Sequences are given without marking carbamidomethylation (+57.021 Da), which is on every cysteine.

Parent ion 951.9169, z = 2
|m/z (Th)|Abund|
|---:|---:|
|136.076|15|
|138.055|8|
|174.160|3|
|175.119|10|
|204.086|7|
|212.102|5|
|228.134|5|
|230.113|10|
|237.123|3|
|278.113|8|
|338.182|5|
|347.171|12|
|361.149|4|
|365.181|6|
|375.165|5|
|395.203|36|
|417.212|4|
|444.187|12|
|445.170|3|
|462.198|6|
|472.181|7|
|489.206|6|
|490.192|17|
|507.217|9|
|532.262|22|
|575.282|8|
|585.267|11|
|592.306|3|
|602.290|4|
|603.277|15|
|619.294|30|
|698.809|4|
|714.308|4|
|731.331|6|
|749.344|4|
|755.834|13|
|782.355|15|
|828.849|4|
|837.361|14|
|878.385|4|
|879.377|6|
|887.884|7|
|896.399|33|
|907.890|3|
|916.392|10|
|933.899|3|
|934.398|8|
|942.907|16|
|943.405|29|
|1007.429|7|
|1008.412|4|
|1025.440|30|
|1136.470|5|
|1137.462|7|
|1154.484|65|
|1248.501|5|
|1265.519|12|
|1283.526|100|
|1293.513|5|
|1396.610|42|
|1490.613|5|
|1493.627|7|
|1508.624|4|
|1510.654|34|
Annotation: 175.12: y1 +R; 338.18: y2 +Y; 395.20: y3 +G; 532.26: y4 +H; 619.29: y5 +S; 782.36: y6 +Y; 896.40: y7 +N; 1025.44: y8 +E; 1154.48: y9 +E; 1283.53: y10 +E; 1396.61: y11 +L; 698.81: y11(2+); 1510.65: y12 +N; 755.83: y12(2+); 837.36: y13(2+) +Y; 887.88: y14(2+) +T; 916.39: y15(2+) +G; 230.11: b3 +AGT; 507.22: b5 +YN; 749.34: b7 +LE; 878.39: b8 +E; 1007.43: b9 +E; 1508.62: b13; 879.38: y7-NH3; 1008.41: y8-NH3; 1136.47: y9-H2O; 1137.46: y9-NH3; 1265.52: y10-H2O; 1493.63: y12-NH3; 828.85: y13-NH3(2+); 907.89: y15-NH3(2+); 212.10: b3-H2O; 375.17: b4-H2O; 489.21: b5-H2O; 490.19: b5-NH3; 602.29: b6-H2O; 603.28: b6-NH3; 731.33: b7-H2O; 1490.61: b13-H2O; 942.91: precursor-H2O(2+); 943.41: precursor-NH3(2+); 228.13: int. NL; 278.11: int. YN; 136.08: Y immonium
Likeliest peptide: AGTYNLEEENYSHGYR
Est. probability: 99%
Elemental formula: C82H115N23O30; Mass error: +0.6 ppm; Explained intensity: 85%; Backbone bonds with an ion: 15 of 15; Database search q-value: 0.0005; Precursor neutral mass: 1901.819 Da; Order not shown by the fragments: none

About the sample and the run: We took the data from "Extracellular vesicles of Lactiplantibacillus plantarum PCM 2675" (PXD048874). Conditions of this sample: organism: Lactiplantibacillus plantarum; strain: PCM 2675; material: extracellular vesicles; medium: MRS agar. Digest: trypsin. Instrument | Q Exactive HF.